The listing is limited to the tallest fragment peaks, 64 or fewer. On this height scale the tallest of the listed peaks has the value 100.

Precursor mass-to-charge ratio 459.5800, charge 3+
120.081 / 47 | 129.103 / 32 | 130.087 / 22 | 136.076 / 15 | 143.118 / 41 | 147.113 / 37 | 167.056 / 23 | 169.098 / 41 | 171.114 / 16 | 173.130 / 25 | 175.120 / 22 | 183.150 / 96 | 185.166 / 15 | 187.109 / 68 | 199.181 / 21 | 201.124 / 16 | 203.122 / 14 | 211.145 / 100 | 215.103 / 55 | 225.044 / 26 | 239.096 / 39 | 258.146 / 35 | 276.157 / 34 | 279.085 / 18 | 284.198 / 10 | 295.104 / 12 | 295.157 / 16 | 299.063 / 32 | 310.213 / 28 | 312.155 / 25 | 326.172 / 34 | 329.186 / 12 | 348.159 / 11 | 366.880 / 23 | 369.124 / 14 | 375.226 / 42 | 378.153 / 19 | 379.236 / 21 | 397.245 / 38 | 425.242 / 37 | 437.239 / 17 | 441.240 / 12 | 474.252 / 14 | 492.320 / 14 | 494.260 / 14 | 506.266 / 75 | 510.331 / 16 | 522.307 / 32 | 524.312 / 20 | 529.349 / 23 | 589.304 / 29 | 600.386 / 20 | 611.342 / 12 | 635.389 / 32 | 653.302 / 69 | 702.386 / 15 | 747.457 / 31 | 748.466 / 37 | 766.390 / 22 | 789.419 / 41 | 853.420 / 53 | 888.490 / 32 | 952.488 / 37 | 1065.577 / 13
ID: VDPLVSLM[Oxidation]MVEK
Est. probability: 0.98
PTMs: oxidation on M8 | Chemical formula: C60H105N13O19S2 | Error: +6.6 ppm | Backbone bonds with an ion: 10 of 11
Fragment matches: y1 = 147.113 | y2 = 276.157 | y3 = 375.226 | y4 = 506.266 | y5 = 653.302 | y6 = 766.390 | y7 = 853.420 | y8 = 952.488 | y9 = 1065.577 | b2 = 215.103 | b3 = 312.155 | b4 = 425.242 | b5 = 524.312 | b6 = 611.342 | y1-H2O = 129.103 | y1-NH3 = 130.087 | y2-H2O = 258.146 | y5-CH4SO = 589.304 | y6-CH4SO = 702.386 | y7-CH4SO = 789.419 | y8-CH4SO = 888.490 | a2 = 187.109 | a4 = 397.245 | internal-PLV = 310.213 | internal-DPL = 326.172 | internal-SLM[Oxidation] = 348.159 | internal-M[Oxidation]MV = 378.153 | internal-PLVSL = 510.331

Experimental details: Sample source (organism): Homo sapiens. Enzyme used for proteolysis: trypsin. Ions fragmented via HCD.